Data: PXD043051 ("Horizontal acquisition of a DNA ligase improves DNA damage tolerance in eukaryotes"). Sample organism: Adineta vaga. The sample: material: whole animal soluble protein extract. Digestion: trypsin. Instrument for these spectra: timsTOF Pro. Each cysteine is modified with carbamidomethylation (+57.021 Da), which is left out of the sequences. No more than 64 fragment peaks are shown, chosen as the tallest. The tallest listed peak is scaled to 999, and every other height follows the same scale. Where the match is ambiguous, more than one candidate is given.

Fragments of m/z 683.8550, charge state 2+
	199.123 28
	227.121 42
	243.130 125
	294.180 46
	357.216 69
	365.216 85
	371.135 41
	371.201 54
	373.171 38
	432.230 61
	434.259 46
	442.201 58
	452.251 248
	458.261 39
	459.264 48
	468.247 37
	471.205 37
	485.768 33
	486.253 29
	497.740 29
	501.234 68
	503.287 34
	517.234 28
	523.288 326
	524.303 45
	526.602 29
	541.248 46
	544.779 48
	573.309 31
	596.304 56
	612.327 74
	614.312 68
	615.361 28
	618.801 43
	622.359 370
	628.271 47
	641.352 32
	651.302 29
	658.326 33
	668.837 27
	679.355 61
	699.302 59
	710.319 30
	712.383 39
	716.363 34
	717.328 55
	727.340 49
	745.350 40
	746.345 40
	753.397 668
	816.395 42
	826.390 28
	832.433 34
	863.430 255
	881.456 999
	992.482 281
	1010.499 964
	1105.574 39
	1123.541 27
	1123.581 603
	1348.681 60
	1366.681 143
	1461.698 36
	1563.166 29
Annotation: 294.180 (y2 +FK) | 365.216 (y3 +A) | 452.251 (y4 +S) | 523.288 (y5 +A) | 622.359 (y6 +V) | 753.397 (y7 +M) | 881.456 (y8 +Q) | 1010.499 (y9 +E) | 1123.581 (y10 +L) | 357.216 (b4) | 486.253 (b5 +E) | 614.312 (b6 +Q) | 745.350 (b7 +M) | 863.430 (y8-H2O) | 432.230 (y8-H2O(2+)) | 992.482 (y9-H2O) | 1105.574 (y10-H2O) | 468.247 (b5-H2O) | 596.304 (b6-H2O) | 727.340 (b7-H2O) | 458.261 (a5)
Possible sequences:
1) GSVLEQMVASAFK | 99%
Modified residues: none; Formula: C60H99N15O19S; Calculated mass: 1365.6962 Da; Precursor error: -0.6 ppm; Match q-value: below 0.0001; Order not shown by the fragments: G1-V3, F12-K13